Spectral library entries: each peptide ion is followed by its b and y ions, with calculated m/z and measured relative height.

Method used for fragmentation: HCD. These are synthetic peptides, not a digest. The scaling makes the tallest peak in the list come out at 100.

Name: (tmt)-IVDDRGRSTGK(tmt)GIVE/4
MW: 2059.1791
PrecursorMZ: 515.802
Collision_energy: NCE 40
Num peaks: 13
148.060 7 y1
247.129 5 y2
343.254 9 b1
414.742 1 b5 2+
442.323 6 b2
463.611 22 y11 3+
501.953 100 y12 3+
557.350 64 b3
564.820 4 b8 2+
573.318 1 y14 3+
605.360 2 b13 3+
616.862 4 y10 2+
672.377 5 b4

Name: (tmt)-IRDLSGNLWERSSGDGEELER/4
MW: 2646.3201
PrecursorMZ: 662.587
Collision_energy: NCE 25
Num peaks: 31
175.119 27 y1
250.181 3 b2 2+
304.162 2 y2
307.695 20 b3 2+
343.254 3 b1
364.237 4 b4 2+
407.753 3 b5 2+
417.246 10 y3
493.285 4 b7 2+
523.961 13 b11 3+
546.288 10 y4
549.827 10 b8 2+
552.972 3 b12 3+
617.787 14 y11 2+
639.332 100 b15 3+
642.867 7 b9 2+
682.308 5 y12 2+
701.354 24 b17 3+
707.388 14 b10 2+
732.352 39 y6
744.368 33 b18 3+
775.348 13 y13 2+
782.063 11 b19 3+
825.077 27 b20 3+
831.890 4 y14 2+
904.401 3 y8
917.422 4 y16 2+
960.938 4 y17 2+
1017.480 9 y18 2+
1078.465 5 y10
1116.048 6 b18 2+

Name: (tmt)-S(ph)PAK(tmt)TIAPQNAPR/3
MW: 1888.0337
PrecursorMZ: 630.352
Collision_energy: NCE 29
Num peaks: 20
175.119 8 y1
272.172 6 y2
341.685 3 y6 2+
343.209 2 y3
397.169 49 b1
457.252 2 y4
461.762 10 b4 2+
512.286 3 b5 2+
565.258 3 b3
568.828 8 b6 2+
662.899 7 y10 2+
682.363 16 y6
698.417 2 y11 2+
716.902 3 b9 2+
746.943 100 y12 2+
753.400 11 y7
773.923 3 b10 2+
857.968 3 b12 2+
866.484 14 y8
967.532 6 y9

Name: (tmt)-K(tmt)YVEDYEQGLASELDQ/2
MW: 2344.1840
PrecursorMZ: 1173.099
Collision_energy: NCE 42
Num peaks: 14
147.076 54 y1
262.103 57 y2
375.187 7 y3
587.428 100 b1
750.491 46 b2
757.401 54 b8 2+
785.911 64 b9 2+
842.453 4 b10 2+
849.560 21 b3
978.602 21 b4
1093.629 82 b5
1256.693 11 b6
1385.735 18 b7
1570.815 4 b9

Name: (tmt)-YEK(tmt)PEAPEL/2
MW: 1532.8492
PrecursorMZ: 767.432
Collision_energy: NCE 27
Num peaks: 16
261.145 1 y2
358.197 39 y3
393.234 9 b1
429.234 7 y4
488.797 2 b4 2+
522.276 14 b2
553.318 76 b5 2+
588.837 100 b6 2+
637.363 11 b7 2+
655.330 12 y6
701.885 72 b8 2+
879.534 13 b3
1012.588 8 y7
1105.629 8 b5
1141.630 5 y8
1176.667 21 b6

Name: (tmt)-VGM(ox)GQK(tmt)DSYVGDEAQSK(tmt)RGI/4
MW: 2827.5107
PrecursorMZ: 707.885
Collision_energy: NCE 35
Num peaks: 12
329.239 17 b1
494.809 50 y7 2+
559.330 100 y8 2+
595.834 17 b7 2+
645.354 17 y10 2+
694.888 8 y11 2+
704.388 25 y15 3+
720.881 8 b9 2+
766.081 17 y17 3+
819.936 33 y13 2+
834.100 8 y19 3+
856.440 25 b12 2+

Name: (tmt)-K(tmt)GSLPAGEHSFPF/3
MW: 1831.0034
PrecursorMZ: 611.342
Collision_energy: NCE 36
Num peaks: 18
166.086 1 y1
263.139 67 y2
366.244 3 b3 2+
410.207 5 y3
422.786 10 b4 2+
446.203 1 y8 2+
471.313 1 b5 2+
506.831 9 b6 2+
535.342 15 b7 2+
587.428 2 b1
599.863 100 b8 2+
668.393 23 b9 2+
711.909 20 b10 2+
731.482 3 b3
785.443 4 b11 2+
844.566 7 b4
1069.677 1 b7
1198.720 9 b8

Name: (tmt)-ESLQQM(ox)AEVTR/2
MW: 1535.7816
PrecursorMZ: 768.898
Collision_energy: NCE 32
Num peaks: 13
175.119 75 y1
276.167 12 y2
359.213 100 b1
375.235 62 y3
446.245 50 b2
559.329 50 b3
575.315 25 y5
687.387 75 b4
815.446 62 b5
962.481 12 b6
978.467 12 y8
1162.561 25 b8
1178.583 25 y10

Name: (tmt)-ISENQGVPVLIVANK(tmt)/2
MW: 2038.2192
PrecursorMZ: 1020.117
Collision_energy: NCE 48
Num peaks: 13
343.254 95 b1
376.276 35 y1
430.286 57 b2
490.319 30 y2
559.329 51 b3
561.356 34 y3
660.424 22 y4
673.372 56 b4
801.430 47 b5
858.452 100 b6
957.520 35 b7
1054.573 3 b8
1082.714 4 y8